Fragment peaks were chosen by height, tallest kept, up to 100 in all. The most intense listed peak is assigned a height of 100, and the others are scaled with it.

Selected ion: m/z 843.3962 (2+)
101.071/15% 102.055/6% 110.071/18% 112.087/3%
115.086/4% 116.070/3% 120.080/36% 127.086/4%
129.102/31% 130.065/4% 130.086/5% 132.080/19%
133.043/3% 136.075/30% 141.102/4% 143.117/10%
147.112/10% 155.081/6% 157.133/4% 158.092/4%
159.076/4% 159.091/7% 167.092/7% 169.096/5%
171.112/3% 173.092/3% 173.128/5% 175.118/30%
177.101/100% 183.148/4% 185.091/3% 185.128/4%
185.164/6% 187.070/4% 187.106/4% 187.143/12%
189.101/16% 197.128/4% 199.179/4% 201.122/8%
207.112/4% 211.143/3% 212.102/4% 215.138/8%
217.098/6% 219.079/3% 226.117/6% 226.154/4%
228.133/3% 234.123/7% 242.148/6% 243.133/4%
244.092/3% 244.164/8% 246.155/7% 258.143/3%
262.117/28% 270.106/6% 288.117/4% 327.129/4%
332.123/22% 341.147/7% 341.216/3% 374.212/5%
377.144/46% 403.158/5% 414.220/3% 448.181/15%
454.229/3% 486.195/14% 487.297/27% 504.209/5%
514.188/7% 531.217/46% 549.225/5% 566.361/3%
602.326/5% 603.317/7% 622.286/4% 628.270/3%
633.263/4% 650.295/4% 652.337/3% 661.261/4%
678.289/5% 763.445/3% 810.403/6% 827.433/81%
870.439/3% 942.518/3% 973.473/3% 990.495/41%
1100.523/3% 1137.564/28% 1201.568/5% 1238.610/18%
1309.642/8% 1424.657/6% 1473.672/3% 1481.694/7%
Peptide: (cam)-FGDATFYPQDLQAR
Reliability: 90%
Other possibilities: n/a
Formula: C76H108N20O24 | Monoisotopic mass: 1684.7845 Da | Mass error: -4.0 ppm | Intensity explained: 63% | Precursor neutral mass: 1684.778 Da
Fragment ions:
Q immonium	101.071
R-NH3 immonium	112.087
F immonium	120.080
Y immonium	136.075
internal-AT-H2O	155.081
y1-NH3	158.092
internal-DA-CO	159.076
internal-AT	173.092
y1	175.118
a1	177.101
internal-DA	187.070
internal-PQ	226.117
a2	234.123
internal-LQ	242.148
internal-QD	244.092
y2	246.155
b2	262.117
internal-DAT-H2O	270.106
internal-DAT	288.117
y3	374.212
b3	377.144
y7++	414.220
b4	448.181
internal-PQDL	454.229
y4	487.297
internal-YPQD	504.209
b5-H2O	531.217
b5	549.225
y5	602.326
b6-H2O	678.289
y7-NH3	810.403
y7	827.433
y8-NH3	973.473
y8	990.495
y9	1137.564
y10	1238.610
y11	1309.642
y13	1481.694

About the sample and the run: Enzymatic digestion was performed using trypsin. Instrument used: Q Exactive HF. Fragmentation used: HCD.